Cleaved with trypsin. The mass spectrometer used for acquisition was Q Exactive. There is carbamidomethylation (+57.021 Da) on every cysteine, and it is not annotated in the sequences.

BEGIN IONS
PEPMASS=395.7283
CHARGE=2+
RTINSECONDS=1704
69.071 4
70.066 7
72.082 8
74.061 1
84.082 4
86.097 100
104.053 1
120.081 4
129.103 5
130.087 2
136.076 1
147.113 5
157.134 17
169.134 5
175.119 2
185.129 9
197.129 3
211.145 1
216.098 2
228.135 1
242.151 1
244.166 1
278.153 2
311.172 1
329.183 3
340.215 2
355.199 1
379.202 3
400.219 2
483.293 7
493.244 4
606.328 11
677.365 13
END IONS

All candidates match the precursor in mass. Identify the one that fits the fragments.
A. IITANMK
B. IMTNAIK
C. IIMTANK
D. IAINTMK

Answer: D
In terms of matched b and y ions, the counts are 3 for A, 2 for B, 2 for C and 7 for D.

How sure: 0.99
Peak annotations:
m/z 74.061: immonium T
m/z 84.082: immonium K-NH3
m/z 86.097: immonium L/I
m/z 104.053: immonium M
m/z 129.103: y(1)-H2O
m/z 130.087: y(1)-NH3
m/z 147.113: y(1)
m/z 157.134: a(2)
m/z 185.129: b(2)
m/z 216.098: int(NT)
m/z 228.135: int(IN)
m/z 278.153: y(2)
m/z 311.172: int(INT-H2O)
m/z 329.183: int(INT)
m/z 379.202: y(3)
m/z 400.219: int(AINT)
m/z 493.244: y(4)
m/z 606.328: y(5)
m/z 677.365: y(6)